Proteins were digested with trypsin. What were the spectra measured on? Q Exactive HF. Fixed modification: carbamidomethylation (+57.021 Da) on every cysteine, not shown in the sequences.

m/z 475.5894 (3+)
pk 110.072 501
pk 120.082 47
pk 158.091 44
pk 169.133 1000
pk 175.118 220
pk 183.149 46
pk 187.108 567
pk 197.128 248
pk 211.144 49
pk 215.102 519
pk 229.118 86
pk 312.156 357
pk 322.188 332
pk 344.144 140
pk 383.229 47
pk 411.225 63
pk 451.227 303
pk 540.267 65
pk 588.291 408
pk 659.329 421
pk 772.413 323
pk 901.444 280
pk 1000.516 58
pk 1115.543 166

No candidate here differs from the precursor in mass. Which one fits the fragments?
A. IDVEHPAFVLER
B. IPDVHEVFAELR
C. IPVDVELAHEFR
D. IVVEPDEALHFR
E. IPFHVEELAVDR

C, IPVDVELAHEFR.

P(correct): 95%
Ions assigned: immonium H at 110.072, immonium F at 120.082, y1-NH3 at 158.091, int(PV-CO) at 169.133, y1 at 175.118, a2 at 183.149, int(VD-CO) at 187.108, int(PV) at 197.128, b2 at 211.144, int(VD) at 215.102, int(VE) at 229.118, int(PVD) at 312.156, y2 at 322.188, int(DVE) at 344.144, int(PVDV) at 411.225, y3 at 451.227, int(PVDVE) at 540.267, y4 at 588.291, y5 at 659.329, y6 at 772.413, y7 at 901.444, y8 at 1000.516, y9 at 1115.543